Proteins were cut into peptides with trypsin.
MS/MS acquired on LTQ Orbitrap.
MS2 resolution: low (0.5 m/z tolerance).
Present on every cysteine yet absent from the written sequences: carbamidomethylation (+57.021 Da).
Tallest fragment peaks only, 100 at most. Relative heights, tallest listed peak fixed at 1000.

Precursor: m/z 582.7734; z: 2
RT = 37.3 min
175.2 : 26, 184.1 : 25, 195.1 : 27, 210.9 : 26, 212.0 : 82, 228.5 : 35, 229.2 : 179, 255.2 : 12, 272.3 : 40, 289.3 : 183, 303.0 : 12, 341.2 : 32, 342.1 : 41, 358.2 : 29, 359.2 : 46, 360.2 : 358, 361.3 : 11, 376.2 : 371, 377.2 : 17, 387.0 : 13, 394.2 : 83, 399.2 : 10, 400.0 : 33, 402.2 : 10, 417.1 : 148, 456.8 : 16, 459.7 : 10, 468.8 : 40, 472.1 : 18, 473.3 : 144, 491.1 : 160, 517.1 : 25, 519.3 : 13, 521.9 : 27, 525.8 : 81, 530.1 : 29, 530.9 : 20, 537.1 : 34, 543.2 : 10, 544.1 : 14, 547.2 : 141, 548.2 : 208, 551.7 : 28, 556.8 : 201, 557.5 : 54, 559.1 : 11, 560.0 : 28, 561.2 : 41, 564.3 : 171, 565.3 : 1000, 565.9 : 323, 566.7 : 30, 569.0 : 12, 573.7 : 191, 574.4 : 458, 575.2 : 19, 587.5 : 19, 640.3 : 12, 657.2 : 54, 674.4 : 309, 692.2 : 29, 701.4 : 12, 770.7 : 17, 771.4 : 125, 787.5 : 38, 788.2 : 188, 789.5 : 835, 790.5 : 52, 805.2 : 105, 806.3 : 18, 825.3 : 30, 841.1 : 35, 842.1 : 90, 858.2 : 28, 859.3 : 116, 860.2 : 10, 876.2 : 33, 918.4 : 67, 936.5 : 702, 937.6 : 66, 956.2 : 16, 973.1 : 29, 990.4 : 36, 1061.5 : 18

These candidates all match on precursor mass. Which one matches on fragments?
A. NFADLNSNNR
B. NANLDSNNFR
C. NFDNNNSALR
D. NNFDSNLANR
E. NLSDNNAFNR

The answer is NNFDSNLANR, option D. Matches among the b and y ions: 9 for A, 4 for B, 10 for C, 17 for D and 9 for E.

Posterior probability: 99%
Peak identities:
m/z 175.2: y1
m/z 212.0: b2-NH3
m/z 229.2: b2
m/z 272.3: y2-NH3
m/z 289.3: y2
m/z 358.2: b3-H2O
m/z 359.2: b3-NH3
m/z 360.2: y3
m/z 361.3: y3 13C
m/z 376.2: b3
m/z 377.2: b3 13C
m/z 468.8: y8^2+
m/z 473.3: y4
m/z 491.1: b4
m/z 525.8: y9^2+
m/z 561.2: b5-NH3
m/z 573.7: prec-H2O^2+
m/z 674.4: y6
m/z 692.2: b6
m/z 771.4: y7-H2O
m/z 787.5: b7-H2O
m/z 789.5: y7
m/z 790.5: y7 13C
m/z 918.4: y8-H2O
m/z 936.5: y8
m/z 937.6: y8 13C
m/z 990.4: b9